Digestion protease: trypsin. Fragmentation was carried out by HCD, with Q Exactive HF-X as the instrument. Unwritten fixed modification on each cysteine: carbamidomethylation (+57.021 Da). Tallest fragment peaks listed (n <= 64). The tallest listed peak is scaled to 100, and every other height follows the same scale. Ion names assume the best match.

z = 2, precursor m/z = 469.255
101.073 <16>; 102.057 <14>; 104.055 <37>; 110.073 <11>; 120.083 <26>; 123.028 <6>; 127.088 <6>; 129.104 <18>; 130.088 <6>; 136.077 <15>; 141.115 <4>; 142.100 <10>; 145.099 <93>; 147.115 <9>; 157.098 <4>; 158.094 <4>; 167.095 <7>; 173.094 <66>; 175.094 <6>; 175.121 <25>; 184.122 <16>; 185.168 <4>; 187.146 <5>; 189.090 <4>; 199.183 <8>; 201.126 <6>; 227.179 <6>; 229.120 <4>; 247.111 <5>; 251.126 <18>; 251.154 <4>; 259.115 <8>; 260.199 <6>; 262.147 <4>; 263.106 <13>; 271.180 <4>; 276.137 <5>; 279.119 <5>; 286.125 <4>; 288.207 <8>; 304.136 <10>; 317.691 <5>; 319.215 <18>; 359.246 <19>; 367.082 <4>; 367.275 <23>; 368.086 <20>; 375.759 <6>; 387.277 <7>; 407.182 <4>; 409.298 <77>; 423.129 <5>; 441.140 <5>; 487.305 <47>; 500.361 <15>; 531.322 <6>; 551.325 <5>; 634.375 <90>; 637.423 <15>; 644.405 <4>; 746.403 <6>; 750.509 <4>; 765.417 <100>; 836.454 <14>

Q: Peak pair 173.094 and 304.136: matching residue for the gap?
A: The gap is 131.042, which matches methionine (M), residue mass 131.040.

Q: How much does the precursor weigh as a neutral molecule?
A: From (m/z − 1.00728) × 2 we get 936.495 Da.

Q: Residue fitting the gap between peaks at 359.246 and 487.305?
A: Between the peaks lies a gap of 128.059, matching glutamine (Q), for which the residue mass is 128.059.

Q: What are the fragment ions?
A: 175.121 = y1+, 288.207 = y2+, 359.246 = y3+, 487.305 = y4+, 634.375 = y5+, 317.691 = y5++, 765.417 = y6+, 836.454 = y7+, 173.094 = b2+, 304.136 = b3+, 158.094 = y1-NH3+, 271.180 = y2-NH3+, 286.125 = b3-H2O+, 145.099 = a2+, 251.126 = internal-MF-CO, 276.137 = internal-FQ, 279.119 = internal-MF, 407.182 = internal-MFQ, 101.073 = immonium Q, 104.055 = immonium M, 120.083 = immonium F

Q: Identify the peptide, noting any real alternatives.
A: TAMFQAIR (prob. 0.99)

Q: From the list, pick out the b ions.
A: b2 and b3.

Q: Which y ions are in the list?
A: y1, y2, y3, y4, y5, y6 and y7.